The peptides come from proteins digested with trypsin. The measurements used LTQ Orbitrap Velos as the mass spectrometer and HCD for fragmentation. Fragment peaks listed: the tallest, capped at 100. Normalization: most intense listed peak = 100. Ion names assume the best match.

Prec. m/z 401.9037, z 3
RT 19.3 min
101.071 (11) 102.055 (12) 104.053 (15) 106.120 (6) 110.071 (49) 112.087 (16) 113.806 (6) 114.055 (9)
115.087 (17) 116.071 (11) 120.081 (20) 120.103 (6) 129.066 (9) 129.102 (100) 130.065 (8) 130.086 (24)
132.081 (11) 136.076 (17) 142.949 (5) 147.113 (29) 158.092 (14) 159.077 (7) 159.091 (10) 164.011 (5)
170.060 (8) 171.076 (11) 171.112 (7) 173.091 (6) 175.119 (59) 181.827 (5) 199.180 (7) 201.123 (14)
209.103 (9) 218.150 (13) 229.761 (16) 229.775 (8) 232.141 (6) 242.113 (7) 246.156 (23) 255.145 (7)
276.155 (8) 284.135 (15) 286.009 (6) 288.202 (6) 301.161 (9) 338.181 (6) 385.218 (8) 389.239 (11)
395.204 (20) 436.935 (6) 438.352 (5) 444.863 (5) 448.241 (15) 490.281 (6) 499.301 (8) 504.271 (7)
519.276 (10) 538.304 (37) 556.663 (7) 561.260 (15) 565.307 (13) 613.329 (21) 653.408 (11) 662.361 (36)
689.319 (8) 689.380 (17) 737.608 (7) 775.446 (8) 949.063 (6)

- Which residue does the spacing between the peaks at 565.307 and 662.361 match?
  The step is 97.054; proline (P) has residue mass 97.053 and matches it.

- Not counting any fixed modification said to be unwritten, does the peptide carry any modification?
  None.

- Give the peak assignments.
  y1 +R (175.12), y2 +G (232.14), y3 +Y (395.20), y5 +GI (565.31), y6 +P (662.36), y7 +I (775.45), y10^2 +SGR (538.30), y1-NH3 (158.09), b3-H2O (255.15), internal SGR (301.16), imm. R-NH3 (112.09), imm. Y (136.08)

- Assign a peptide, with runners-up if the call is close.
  {"KSGRIPGIYGR": "99%"}

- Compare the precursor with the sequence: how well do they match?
  Theory gives m/z 401.9034; the error is then +0.7 ppm.

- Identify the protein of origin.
  Structural maintenance of chromosomes protein 4 (SMC4, Q9NTJ3), residues 608 to 618.

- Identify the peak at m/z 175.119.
  Assignment for m/z 175.119: y1, i.e. the last residue (R), charge 1+.